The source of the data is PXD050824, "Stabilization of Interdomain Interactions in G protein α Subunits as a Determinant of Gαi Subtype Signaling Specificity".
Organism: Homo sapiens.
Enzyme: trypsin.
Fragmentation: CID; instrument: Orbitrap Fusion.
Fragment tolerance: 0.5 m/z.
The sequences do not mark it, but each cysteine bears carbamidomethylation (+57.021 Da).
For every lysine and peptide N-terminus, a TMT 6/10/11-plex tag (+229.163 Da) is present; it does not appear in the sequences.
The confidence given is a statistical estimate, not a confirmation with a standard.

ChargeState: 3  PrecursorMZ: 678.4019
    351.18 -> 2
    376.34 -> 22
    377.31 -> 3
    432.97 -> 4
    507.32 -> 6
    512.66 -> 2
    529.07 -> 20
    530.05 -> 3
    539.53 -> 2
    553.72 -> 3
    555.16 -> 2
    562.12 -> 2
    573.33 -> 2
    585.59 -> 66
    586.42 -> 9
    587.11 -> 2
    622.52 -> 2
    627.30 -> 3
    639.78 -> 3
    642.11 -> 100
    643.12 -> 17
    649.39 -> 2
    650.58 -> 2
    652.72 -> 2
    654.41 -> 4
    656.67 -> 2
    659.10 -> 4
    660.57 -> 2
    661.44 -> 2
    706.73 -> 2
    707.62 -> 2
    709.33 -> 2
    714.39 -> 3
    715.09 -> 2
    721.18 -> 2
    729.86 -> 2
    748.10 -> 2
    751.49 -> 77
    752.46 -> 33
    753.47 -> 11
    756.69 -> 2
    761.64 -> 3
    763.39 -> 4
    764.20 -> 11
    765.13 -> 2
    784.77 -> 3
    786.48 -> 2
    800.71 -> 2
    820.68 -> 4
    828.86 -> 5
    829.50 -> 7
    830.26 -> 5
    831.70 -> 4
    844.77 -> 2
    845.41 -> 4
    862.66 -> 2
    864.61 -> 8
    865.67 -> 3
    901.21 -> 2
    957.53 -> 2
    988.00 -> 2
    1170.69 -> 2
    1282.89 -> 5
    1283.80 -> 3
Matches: {"ESFPAPVVILPFMK": "secure, 99%"}
Mods: only the fixed ones | Chemical formula: C93[13C]8H159N17[15N]2O22S | Calculated mass: 2032.1837 Da | Matched intensity: 72% | Cleavages seen: 7 of 13 | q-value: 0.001 | Taxon: Homo sapiens
Marked peaks:
    351.18 -> 2 [unknown]
    376.34 -> 22 [y1]
    377.31 -> 3 [y1 M+1]
    432.97 -> 4 [y5(2+)]
    507.32 -> 6 [y2]
    512.66 -> 2 [unknown]
    529.07 -> 20 [b8(2+)]
    530.05 -> 3 [unknown]
    539.53 -> 2 [unknown]
    553.72 -> 3 [unknown]
    555.16 -> 2 [unknown]
    562.12 -> 2 [unknown]
    573.33 -> 2 [unknown]
    585.59 -> 66 [b9(2+)]
    586.42 -> 9 [unknown]
    587.11 -> 2 [unknown]
    622.52 -> 2 [unknown]
    627.30 -> 3 [unknown]
    639.78 -> 3 [unknown]
    642.11 -> 100 [b10(2+)]
    643.12 -> 17 [unknown]
    649.39 -> 2 [unknown]
    650.58 -> 2 [unknown]
    652.72 -> 2 [unknown]
    654.41 -> 4 [y3]
    656.67 -> 2 [unknown]
    659.10 -> 4 [unknown]
    660.57 -> 2 [unknown]
    661.44 -> 2 [unknown]
    706.73 -> 2 [unknown]
    707.62 -> 2 [unknown]
    709.33 -> 2 [unknown]
    714.39 -> 3 [unknown]
    715.09 -> 2 [unknown]
    721.18 -> 2 [y11(2+)]
    729.86 -> 2 [unknown]
    748.10 -> 2 [unknown]
    751.49 -> 77 [y4]
    752.46 -> 33 [y4 M+1]
    753.47 -> 11 [unknown]
    756.69 -> 2 [unknown]
    761.64 -> 3 [unknown]
    763.39 -> 4 [unknown]
    764.20 -> 11 [b12(2+)]
    765.13 -> 2 [unknown]
    784.77 -> 3 [unknown]
    786.48 -> 2 [unknown]
    800.71 -> 2 [unknown]
    820.68 -> 4 [b13-H2O(2+)]
    828.86 -> 5 [unknown]
    829.50 -> 7 [unknown]
    830.26 -> 5 [unknown]
    831.70 -> 4 [unknown]
    844.77 -> 2 [unknown]
    845.41 -> 4 [unknown]
    862.66 -> 2 [unknown]
    864.61 -> 8 [y5]
    865.67 -> 3 [y5 M+1]
    901.21 -> 2 [unknown]
    957.53 -> 2 [unknown]
    988.00 -> 2 [unknown]
    1170.69 -> 2 [unknown]
    1282.89 -> 5 [b10]
    1283.80 -> 3 [b10 M+1]